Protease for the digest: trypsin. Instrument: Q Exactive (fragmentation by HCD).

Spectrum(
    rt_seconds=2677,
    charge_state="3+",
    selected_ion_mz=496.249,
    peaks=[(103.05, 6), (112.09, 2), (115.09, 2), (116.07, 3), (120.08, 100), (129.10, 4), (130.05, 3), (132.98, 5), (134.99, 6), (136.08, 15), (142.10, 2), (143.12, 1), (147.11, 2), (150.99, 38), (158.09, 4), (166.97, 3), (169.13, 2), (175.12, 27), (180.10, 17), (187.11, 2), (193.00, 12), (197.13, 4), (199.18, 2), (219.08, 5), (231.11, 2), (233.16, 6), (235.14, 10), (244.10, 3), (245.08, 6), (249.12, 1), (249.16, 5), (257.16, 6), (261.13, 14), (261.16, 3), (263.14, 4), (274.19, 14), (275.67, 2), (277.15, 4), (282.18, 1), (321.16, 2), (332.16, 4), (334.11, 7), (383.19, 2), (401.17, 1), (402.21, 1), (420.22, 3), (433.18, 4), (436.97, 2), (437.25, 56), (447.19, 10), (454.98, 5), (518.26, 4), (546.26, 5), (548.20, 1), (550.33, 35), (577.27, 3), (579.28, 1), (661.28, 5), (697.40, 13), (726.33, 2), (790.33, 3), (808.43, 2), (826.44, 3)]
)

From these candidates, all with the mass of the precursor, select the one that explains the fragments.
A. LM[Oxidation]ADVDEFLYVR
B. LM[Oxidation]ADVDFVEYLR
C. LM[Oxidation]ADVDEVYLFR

Choose A, LM[Oxidation]ADVDEFLYVR. In terms of matched b and y ions, the counts are 13 for A, 7 for B and 9 for C.

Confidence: 99%
Fragment assignments: immonium F 120.08; y3 437.25; y4 550.33; y1 175.12; immonium Y 136.08; y2 274.19; b2 261.13; y5 697.40; int. YV-28 235.14; b4 447.19; int. M[Oxidation]AD 334.11; int. FL-28 233.16; y2-17 257.16; int. DE 245.08; b6 661.28; int. M[Oxidation]A 219.08; int. LY-28 249.16; b5 546.26; int. YV 263.14; b3 332.16; y1-17 158.09; int. LY 277.15; int. M[Oxidation]ADV 433.18; a5 518.26; b2-64 197.13; y6 826.44; b7 790.33; y3-17 420.22; int. FL 261.16; b4-64 383.19; y4^2 275.67; b7-64 726.33; immonium R-17 112.09; y6-18 808.43; int. ADVD 401.17